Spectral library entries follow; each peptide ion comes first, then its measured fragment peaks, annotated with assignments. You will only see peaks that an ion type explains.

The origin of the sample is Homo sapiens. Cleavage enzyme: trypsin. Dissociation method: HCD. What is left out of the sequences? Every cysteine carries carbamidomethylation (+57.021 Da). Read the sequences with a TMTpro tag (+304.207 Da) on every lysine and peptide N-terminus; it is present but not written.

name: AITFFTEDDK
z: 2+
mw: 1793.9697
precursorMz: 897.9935
mzs: [120.081, 215.138, 249.124, 305.215, 348.257, 376.252, 451.320, 461.341, 489.336, 562.388, 566.347, 572.374, 590.383, 681.373, 709.455, 719.441, 737.451, 792.406, 810.417, 856.525, 884.519, 888.986, 911.463, 967.557, 985.568, 1058.531, 1086.617, 1096.593, 1114.608, 1205.598, 1229.635, 1306.646, 1344.665, 1419.734]
intensities: [10, 3, 5, 36, 27, 100, 62, 15, 61, 3, 36, 9, 49, 23, 16, 14, 36, 4, 18, 11, 28, 3, 29, 4, 11, 28, 3, 3, 6, 17, 16, 21, 16, 8]
label: ["immonium F", "internal IT", "internal TF", "intact tag", "a1+", "b1+", "y1+", "a2+", "b2+", "a3+", "y2+", "b3-H2O+", "b3+", "y3+", "a4+", "b4-H2O+", "b4+", "y4-H2O+", "y4+", "a5+", "b5+", "parent-H2O++", "y5+", "b6-H2O+", "b6+", "y6+", "a7+", "b7-H2O+", "b7+", "y7+", "b8+", "y8+", "b9+", "y9+"]
Certainty: almost certain, 99%

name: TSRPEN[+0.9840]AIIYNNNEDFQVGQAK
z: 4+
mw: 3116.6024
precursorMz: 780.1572
mzs: [120.081, 136.075, 186.087, 229.093, 235.107, 263.102, 276.134, 285.155, 305.215, 438.250, 451.321, 495.762, 522.358, 531.281, 587.823, 633.389, 644.365, 644.866, 650.416, 690.411, 707.437, 725.896, 726.397, 782.918, 806.505, 839.939, 840.440, 875.487, 896.961, 897.460, 961.482, 961.984, 990.517, 1010.486, 1010.984, 1018.994, 1174.638, 1287.723, 1288.730]
intensities: [84, 24, 8, 8, 15, 6, 13, 7, 11, 6, 69, 60, 68, 15, 47, 9, 77, 87, 15, 12, 100, 30, 51, 23, 27, 15, 27, 6, 8, 16, 6, 13, 26, 9, 19, 21, 7, 6, 8]
label: ["immonium F", "immonium Y", "internal GQ", "internal NN", "internal DF-CO", "internal DF", "internal FQ", "internal QVG", "intact tag", "b5++", "y1+", "b6++", "y2+", "b7++", "b8++", "y3-NH3+", "b9++", "b9++ iso1", "y3+", "y4-NH3+", "y4+", "b10++", "b10++ iso1", "b11++", "y5+", "b12++", "b12++ iso1", "b5+", "b13++", "b13++ iso1", "b14++", "b14++ iso1", "b6+", "b15-NH3++", "b15-NH3++ iso1", "b15++", "b8+", "b9+", "b9+ iso1"]
Certainty: almost certain, 99%